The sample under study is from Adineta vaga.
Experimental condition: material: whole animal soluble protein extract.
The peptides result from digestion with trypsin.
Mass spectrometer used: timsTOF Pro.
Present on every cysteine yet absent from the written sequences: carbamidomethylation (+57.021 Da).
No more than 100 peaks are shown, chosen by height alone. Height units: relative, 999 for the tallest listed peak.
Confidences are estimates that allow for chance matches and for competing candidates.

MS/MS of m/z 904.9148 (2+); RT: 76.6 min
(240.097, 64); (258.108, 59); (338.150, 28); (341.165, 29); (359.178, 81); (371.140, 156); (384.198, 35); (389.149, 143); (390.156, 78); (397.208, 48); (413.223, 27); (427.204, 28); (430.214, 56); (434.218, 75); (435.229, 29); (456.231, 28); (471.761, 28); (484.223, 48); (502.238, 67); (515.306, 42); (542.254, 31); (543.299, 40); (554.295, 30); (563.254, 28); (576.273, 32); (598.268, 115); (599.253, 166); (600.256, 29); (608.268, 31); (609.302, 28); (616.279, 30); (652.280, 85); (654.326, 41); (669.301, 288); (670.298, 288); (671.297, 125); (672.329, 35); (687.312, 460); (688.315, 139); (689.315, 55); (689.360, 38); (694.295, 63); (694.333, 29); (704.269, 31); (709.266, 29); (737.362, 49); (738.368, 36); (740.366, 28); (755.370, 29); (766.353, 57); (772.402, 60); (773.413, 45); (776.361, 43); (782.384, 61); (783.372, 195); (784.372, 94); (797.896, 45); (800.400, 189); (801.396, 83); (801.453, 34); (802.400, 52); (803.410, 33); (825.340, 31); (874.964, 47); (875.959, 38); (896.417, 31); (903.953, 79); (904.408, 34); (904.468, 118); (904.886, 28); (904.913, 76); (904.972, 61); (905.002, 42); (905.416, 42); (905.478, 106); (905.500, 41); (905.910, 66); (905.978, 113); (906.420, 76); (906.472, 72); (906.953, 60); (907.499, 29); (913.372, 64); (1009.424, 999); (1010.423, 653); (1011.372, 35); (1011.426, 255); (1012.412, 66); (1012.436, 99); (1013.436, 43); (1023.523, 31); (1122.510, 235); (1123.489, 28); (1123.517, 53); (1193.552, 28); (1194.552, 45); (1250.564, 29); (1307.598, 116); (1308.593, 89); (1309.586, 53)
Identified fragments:
m/z 240.097: b2-H2O
m/z 258.108: b2
m/z 371.140: b3-H2O
m/z 389.149: b3
m/z 390.156: b3 M+1
m/z 430.214: int. MLNA
m/z 434.218: y3
m/z 484.223: b4-H2O
m/z 502.238: b4
m/z 563.254: y4
m/z 598.268: b5-H2O
m/z 599.253: b5-NH3
m/z 600.256: b5-NH3 M+1
m/z 616.279: b5
m/z 669.301: b6-H2O
m/z 687.312: b6
m/z 688.315: b6 M+1
m/z 689.315: b6 M+2
m/z 694.295: y5
m/z 772.402: a7
m/z 776.361: y13^2
m/z 782.384: b7-H2O
m/z 783.372: b7-NH3
m/z 784.372: b7-NH3 M+1
m/z 800.400: b7
m/z 904.913: prec^2
m/z 905.416: prec^2 M+1
m/z 905.910: prec^2 M+2
m/z 1009.424: y8
m/z 1010.423: y8 M+1
m/z 1011.426: y8 M+2
m/z 1012.436: y8 M+3
m/z 1122.510: y9
m/z 1123.517: y9 M+1
m/z 1193.552: y10
m/z 1307.598: y11
m/z 1308.593: y11 M+1
m/z 1309.586: y11 M+2
Peptide call: EQMLNALPAM(ox)MEQMR
Est. probability: 90%
Runners-up: EQMLNALPAMM(ox)EQMR (5%)
Same sequence; the site is what is uncertain.
Modifications: oxidation on M10; Monoisotopic mass: 1807.8089 Da; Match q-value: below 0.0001; Neutral mass: 1807.815 Da